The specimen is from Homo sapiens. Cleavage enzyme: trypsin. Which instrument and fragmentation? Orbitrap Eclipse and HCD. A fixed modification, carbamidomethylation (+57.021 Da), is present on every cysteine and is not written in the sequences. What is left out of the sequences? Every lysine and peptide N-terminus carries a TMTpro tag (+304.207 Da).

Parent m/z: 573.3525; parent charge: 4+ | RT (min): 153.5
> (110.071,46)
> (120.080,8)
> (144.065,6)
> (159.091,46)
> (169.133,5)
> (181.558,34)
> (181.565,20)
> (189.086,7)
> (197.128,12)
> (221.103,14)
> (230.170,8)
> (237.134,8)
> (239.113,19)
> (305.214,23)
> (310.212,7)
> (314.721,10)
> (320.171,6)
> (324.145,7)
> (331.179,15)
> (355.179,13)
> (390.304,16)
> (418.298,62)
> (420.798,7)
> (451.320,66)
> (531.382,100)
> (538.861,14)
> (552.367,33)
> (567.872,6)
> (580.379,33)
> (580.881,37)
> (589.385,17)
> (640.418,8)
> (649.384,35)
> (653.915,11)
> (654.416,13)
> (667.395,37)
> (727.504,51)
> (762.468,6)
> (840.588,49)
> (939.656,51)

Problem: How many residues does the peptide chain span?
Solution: 14 amino acid residues.

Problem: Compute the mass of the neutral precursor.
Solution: Subtract 1.00728 from the m/z and multiply the result by 4: 2289.381 Da.

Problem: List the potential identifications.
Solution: LLPVLVHTFWIDTK
Confidence: firm, 99%

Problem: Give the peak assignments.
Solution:
451.320  y1
552.367  y2
667.395  y3
418.298  b1
531.382  b2
727.504  b4
840.588  b5
939.656  b6
538.861  b7²⁺
589.385  b8²⁺
649.384  y3-H2O
762.468  y4-H2O
580.379  b8-H2O²⁺
653.915  b9-H2O²⁺
390.304  a1
169.133  int PV-CO
197.128  int PV
221.103  int HT-H2O
237.134  int VH
239.113  int HT
310.212  int LPV
110.071  imm(H)
120.080  imm(F)
159.091  imm(W)
305.214  whole tag
580.881  b8-H2O²⁺ isotope
654.416  b9-H2O²⁺ isotope

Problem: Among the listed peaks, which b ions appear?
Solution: b1, b2, b4, b5, b6, b7 and b8.

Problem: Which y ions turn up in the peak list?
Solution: y1, y2 and y3.

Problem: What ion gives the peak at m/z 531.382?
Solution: Ion b2 is the peak at m/z 531.382: the first 2 residues (LL), charge 1+.